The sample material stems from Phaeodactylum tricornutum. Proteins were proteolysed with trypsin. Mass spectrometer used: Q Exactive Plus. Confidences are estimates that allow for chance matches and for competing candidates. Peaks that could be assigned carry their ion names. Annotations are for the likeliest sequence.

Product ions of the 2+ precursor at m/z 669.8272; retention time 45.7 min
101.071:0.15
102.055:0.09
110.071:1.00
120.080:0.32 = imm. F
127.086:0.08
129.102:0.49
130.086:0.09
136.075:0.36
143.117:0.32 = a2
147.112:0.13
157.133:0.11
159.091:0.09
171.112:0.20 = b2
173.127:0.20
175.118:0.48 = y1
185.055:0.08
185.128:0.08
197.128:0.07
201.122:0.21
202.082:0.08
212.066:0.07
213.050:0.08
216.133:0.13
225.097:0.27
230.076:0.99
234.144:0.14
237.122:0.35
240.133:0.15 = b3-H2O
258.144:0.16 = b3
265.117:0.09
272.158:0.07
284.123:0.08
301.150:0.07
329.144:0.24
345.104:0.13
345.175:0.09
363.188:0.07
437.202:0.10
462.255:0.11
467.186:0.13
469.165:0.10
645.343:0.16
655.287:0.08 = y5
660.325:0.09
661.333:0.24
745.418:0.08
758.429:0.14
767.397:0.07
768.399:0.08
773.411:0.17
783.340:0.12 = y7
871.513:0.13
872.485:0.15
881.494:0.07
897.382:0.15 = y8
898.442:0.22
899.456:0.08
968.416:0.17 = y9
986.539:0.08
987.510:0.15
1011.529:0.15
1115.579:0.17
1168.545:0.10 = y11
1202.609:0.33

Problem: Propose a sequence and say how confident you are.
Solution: AVSLANGAMSFDR
Match probability: 99%
Not ruled out: none in contention

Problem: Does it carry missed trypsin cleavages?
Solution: Count: 0.

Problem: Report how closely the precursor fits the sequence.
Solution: Theoretical m/z = 669.8272, thus error = 0.0 ppm.